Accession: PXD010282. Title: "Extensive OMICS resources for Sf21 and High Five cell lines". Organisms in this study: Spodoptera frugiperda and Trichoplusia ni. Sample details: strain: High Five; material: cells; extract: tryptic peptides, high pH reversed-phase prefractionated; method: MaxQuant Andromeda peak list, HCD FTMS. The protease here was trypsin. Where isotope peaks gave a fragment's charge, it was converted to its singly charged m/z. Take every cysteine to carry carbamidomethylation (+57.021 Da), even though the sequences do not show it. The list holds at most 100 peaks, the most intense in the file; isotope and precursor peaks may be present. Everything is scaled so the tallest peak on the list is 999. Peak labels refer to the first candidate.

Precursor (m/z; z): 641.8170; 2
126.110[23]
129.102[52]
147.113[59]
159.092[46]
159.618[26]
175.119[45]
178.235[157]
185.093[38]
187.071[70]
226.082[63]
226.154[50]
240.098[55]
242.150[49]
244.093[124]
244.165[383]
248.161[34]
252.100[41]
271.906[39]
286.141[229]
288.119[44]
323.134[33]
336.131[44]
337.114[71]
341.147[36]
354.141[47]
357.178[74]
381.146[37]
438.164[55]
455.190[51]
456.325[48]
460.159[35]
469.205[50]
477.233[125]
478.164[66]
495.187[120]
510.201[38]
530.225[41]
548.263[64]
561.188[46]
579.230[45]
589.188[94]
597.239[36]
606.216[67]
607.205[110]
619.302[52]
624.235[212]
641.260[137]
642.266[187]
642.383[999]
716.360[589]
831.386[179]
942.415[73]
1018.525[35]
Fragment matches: {"147.113": "y1 +K", "248.161": "y2 +T", "477.233": "y5 +GGD", "548.263": "y6 +A", "619.302": "y7 +A", "716.360": "y8 +P", "831.386": "y9 +D", "129.102": "y1-18", "942.415": "y10-17", "341.147": "QDP internal", "357.178": "LQD internal", "469.205": "PAAGGD internal"}
Potential peptides: {"[-17.0265]-QVLQDPAAGGDTK": "firm"}
PTMs: cyclisation to pyroglutamate on the N-terminus; Chemical formula: C54H87N15O21; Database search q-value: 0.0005; Source protein: Dynactin subunit 4 (LOC113501285, A0A7E5WDD4); Location: 91-103; Species: Trichoplusia ni